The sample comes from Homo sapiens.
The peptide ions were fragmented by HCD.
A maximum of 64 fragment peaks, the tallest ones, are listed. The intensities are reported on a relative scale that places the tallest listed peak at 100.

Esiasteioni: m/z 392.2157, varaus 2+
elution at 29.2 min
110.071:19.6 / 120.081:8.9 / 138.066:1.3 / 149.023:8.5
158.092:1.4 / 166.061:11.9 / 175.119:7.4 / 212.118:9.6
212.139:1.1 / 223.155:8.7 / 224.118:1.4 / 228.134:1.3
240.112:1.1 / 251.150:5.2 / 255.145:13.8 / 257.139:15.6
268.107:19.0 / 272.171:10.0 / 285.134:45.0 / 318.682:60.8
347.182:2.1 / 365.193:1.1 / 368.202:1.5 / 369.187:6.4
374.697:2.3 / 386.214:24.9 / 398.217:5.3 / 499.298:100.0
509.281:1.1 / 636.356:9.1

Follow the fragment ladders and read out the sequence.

Precursor m/z 392.2157, charge 2+, neutral mass 782.417 Da.

y-ion series, C-terminus onward, starting at 19.018 (water plus a proton):
y1 175.119: +156.101 = R
y2 272.171: +97.052 = P
y3 386.214: +114.043 = N
y4 499.298: +113.084 = L/I
y5 636.356: +137.058 = H
Taking the last y ion from MH+ leaves 147.07 = F

b series, read from the N-terminus, starting from a proton (1.007):
b2 285.134: +284.127 = a mass that would fit F + H
b3 398.217: +113.083 = L/I
What is left from the last b ion to MH+ less water: 367.20 = a gap, left open

The peptide matched here is FHINPR; its mass is calculated as 782.419 Da. Note that the steps do not separate L from I.

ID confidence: firm
Ion assignments: y1+ +R 175.119, y2+ +P 272.171, y3+ +N 386.214, y4+ +I 499.298, y5+ +H 636.356, y5++ 318.682, b2+ +FH 285.134, b3+ +I 398.217, y1-NH3+ 158.092, y2-NH3+ 255.145, y3-H2O+ 368.202, y3-NH3+ 369.187, a2+ 257.139, internal HI-CO 223.155, internal IN 228.134, internal HI 251.150, internal HIN 365.193, immonium H 110.071, immonium F 120.081